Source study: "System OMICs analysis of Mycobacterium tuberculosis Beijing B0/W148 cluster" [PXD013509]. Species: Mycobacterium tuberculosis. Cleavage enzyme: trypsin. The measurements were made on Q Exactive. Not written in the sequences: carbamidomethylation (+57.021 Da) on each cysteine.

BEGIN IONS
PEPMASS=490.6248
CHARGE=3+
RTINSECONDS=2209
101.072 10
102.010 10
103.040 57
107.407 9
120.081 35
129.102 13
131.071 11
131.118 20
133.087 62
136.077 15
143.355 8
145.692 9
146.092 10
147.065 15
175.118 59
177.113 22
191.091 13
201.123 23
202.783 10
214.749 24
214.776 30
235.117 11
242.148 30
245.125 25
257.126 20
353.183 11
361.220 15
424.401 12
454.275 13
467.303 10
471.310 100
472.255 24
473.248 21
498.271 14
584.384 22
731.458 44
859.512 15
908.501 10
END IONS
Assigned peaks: y1 = 175.118, y4 = 471.310, y5 = 584.384, y6 = 731.458, y7 = 859.512, b2 = 242.148, b5 = 498.271, y4-NH3 = 454.275, b3-NH3 = 353.183, internal-QGA = 257.126, Imm-Q = 101.072, Imm-F = 120.081
Potential peptides:
1. IQQGALQFIPAKR (99%)
PTMs: none | Calculated monoisotopic mass: 1468.8514 Da | Precursor error: +0.8 ppm | Backbone bonds with an ion: 7 of 12 | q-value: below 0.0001 | Protein match: 3-oxoacyl-[acyl-carrier-protein] reductase MabA (mabA, P9WGT3) | Order not fixed by the main ion series: I1-Q2, Q3-A5, P10-K12